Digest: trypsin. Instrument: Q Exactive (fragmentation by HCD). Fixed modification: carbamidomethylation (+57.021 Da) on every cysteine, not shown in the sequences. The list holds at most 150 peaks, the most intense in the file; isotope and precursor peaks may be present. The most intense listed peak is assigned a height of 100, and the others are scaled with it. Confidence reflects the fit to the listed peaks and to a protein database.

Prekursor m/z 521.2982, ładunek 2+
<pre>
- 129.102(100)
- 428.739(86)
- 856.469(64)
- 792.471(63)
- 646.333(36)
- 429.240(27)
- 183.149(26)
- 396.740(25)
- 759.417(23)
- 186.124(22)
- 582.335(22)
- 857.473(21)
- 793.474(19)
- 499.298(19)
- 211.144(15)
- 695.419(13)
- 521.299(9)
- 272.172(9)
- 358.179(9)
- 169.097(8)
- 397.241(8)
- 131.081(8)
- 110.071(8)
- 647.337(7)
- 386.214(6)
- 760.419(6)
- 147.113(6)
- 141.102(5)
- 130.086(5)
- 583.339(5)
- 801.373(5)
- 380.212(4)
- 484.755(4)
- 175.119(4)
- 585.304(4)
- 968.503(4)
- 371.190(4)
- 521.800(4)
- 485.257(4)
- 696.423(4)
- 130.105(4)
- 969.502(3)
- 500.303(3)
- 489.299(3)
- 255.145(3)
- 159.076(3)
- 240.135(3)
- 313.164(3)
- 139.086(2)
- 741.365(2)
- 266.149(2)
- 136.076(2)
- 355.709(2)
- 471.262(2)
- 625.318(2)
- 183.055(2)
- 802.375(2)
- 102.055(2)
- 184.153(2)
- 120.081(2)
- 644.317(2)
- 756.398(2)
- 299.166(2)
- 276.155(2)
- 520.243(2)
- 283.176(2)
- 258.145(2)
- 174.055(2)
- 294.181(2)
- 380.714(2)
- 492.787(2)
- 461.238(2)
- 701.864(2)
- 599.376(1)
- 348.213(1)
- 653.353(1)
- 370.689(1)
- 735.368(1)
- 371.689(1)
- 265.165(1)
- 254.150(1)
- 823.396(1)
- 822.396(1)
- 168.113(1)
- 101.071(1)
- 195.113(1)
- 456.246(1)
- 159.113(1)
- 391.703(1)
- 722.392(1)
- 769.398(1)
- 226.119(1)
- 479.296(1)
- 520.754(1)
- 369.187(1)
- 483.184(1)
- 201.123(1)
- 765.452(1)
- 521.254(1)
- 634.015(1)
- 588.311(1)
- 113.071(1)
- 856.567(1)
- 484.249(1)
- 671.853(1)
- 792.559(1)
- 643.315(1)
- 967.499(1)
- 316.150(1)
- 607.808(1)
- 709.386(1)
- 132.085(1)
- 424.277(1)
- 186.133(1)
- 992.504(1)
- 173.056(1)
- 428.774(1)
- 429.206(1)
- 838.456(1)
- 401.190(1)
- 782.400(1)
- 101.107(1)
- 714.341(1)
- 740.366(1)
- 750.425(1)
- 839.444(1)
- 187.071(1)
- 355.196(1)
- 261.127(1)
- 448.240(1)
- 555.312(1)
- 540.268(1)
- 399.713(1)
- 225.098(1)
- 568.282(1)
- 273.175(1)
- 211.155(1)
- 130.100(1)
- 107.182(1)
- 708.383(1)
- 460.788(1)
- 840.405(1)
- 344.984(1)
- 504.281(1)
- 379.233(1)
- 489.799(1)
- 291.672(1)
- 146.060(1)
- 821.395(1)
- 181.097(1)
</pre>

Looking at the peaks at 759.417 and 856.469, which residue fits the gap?
Difference 97.052, in line with proline (P) (residue mass 97.053).

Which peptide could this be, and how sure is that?
#1 GKPLM[+15.9949]LNPR: firm, 99%

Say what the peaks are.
{"428.739": "y7++", "856.469": "y7", "792.471": "y7-CH4SO", "646.333": "y5", "429.240": "y7++ iso1", "183.149": "int(PL-CO)", "396.740": "y7-CH4SO++", "759.417": "y6", "186.124": "b2", "582.335": "y5-CH4SO", "857.473": "y7 iso1", "793.474": "y7-CH4SO iso1", "499.298": "y4", "211.144": "int(PL)", "695.419": "y6-CH4SO", "521.299": "precursor++", "272.172": "y2", "358.179": "int(PLM[+15.9949])", "169.097": "b2-NH3", "397.241": "y7-CH4SO++ iso1", "647.337": "y5 iso1", "386.214": "y3", "760.419": "y6 iso1", "583.339": "y5-CH4SO iso1", "380.212": "y6++", "175.119": "y1", "585.304": "int(PLM[+15.9949]LN)", "521.800": "precursor++ iso1", "696.423": "y6-CH4SO iso1", "500.303": "y4 iso1", "489.299": "precursor-CH4SO++", "255.145": "y2-NH3", "266.149": "b3-NH3", "471.262": "int(PLM[+15.9949]L)", "184.153": "int(PL-CO) iso1", "283.176": "b3", "380.714": "y6++ iso1", "492.787": "y8++", "348.213": "y6-CH4SO++", "265.165": "b3-H2O", "168.113": "b2-H2O", "479.296": "b5-CH4SO", "369.187": "y3-NH3", "101.107": "imm K", "839.444": "y7-NH3", "261.127": "int(LM[+15.9949])", "273.175": "y2 iso1", "460.788": "y8-CH4SO++", "379.233": "b4-NH3", "489.799": "precursor-CH4SO++ iso1"}